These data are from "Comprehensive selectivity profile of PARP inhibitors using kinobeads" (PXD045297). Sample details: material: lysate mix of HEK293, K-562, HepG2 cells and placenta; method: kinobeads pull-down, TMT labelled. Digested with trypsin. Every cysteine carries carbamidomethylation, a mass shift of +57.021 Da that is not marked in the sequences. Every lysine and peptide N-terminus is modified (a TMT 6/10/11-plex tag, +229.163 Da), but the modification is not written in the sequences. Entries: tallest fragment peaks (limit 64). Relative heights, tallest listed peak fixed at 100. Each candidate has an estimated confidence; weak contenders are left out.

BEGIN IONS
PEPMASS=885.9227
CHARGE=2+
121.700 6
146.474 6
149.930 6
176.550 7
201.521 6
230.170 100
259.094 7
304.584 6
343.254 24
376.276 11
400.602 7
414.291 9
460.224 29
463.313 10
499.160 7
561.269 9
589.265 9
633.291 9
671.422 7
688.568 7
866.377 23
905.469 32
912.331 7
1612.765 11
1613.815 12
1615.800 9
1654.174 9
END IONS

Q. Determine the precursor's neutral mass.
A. 1769.831 Da, calculated as (m/z − 1.00728) × 2.

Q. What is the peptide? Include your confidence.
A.
- DDEYNPCQGSK | very strong

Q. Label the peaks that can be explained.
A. 230.17 is tag ion | 376.28 is y1+ | 460.22 is b2+ | 463.31 is y2+ | 561.27 is a3+ | 589.27 is b3+ | 866.38 is b5+ | 905.47 is y6+

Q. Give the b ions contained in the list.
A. b2, b3 and b5.

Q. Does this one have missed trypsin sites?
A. None were missed.

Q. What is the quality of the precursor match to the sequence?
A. Since the calculated m/z is 885.9221, the error works out to +0.7 ppm.